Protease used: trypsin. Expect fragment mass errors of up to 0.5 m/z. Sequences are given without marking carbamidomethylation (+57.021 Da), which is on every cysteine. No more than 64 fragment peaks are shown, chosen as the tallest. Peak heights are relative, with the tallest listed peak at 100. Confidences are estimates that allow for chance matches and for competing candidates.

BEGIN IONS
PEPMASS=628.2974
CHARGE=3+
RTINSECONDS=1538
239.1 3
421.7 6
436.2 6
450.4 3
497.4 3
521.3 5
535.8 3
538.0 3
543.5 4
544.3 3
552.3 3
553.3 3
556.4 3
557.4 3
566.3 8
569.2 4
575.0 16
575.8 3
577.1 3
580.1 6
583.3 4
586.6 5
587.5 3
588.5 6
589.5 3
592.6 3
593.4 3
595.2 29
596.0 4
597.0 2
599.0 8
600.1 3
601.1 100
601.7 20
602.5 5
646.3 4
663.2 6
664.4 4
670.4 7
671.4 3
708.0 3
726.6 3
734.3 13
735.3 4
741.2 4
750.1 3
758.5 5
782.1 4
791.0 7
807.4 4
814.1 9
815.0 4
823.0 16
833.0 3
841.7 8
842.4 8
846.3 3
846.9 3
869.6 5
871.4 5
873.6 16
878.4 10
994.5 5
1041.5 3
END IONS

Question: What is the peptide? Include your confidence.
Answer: HTETSLQNTHANLNM(+15.99)R - 99%

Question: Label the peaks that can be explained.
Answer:
- y5, 663.2
- y6, 734.3
- y7, 871.4
- y14 2+, 823.0
- y15 2+, 873.6
- b2, 239.1
- b10 2+, 575.0
- y10-H2O 2+, 599.0
- y14-H2O 2+, 814.1
- b10-H2O 2+, 566.3
- b11-H2O 2+, 601.7
- y6 iso1, 735.3

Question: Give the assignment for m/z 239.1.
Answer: The signal at m/z 239.1 is annotated b2: the first 2 residues (HT), charge 1+.